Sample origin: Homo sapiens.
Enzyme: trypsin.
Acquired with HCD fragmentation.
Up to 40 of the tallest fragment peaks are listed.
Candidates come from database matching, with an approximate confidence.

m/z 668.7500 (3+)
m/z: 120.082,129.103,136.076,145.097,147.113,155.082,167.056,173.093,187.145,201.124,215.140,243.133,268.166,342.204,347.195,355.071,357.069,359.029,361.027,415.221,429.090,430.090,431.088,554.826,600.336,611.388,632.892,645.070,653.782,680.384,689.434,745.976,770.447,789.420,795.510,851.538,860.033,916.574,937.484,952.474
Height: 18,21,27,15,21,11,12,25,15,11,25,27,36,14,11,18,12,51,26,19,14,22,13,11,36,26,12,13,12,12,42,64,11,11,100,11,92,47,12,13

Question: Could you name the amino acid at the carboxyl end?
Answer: It is lysine (K).

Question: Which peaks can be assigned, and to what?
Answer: y1-H2O (129.103), a2 (145.097), y1 (147.113), b2-H2O (155.082), b2 (173.093), int(TL-CO) (187.145), int(TL) (215.140), int(LE) (243.133), b3-H2O (268.166), int(LEV) (342.204), y3 (347.195), b4 (415.221), y6 (600.336), y17 3+ (611.388), y12 2+ (632.892), y18 3+ (645.070), y13 2+ (689.434), y14 2+ (745.976), y8 (770.447), y15 2+ (795.510), y16 2+ (860.033), y17 2+ (916.574)

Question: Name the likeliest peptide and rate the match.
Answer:
* ATLEVILRPKIGLPGVAEK (99%)